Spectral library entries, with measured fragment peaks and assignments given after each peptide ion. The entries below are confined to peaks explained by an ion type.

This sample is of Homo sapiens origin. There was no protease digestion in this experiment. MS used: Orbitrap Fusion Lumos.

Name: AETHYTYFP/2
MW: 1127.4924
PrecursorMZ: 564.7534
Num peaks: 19
102.055 4 Imm-E
110.072 10 Imm-H
116.071 100 y1
120.081 53 Imm-F
136.076 23 Imm-Y
201.088 4 b2
263.140 17 y2
411.200 4 a4
439.196 10 b4
574.264 8 a5
602.260 21 b5
685.298 21 b6-H2O
703.308 31 b6
838.377 27 a7
848.361 51 b7-H2O
866.372 62 b7
985.445 18 a8
995.431 11 b8-H2O
1013.441 44 b8
Reliability: 99%

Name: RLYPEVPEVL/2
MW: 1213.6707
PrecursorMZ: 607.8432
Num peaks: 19
132.102 4 y1
136.076 1 Imm-Y
199.108 5 int PE-CO
227.103 28 int PE
231.171 9 y2
326.172 15 int PEV
433.257 4 b3
439.257 2 y4-H2O
457.267 19 y4
631.358 1 a5
659.353 29 b5
730.427 17 a6
740.413 2 b6-H2O
758.422 98 b6
855.474 3 b7
956.523 9 a8
984.518 100 b8
1055.591 4 a9
1083.587 15 b9
Reliability: 99%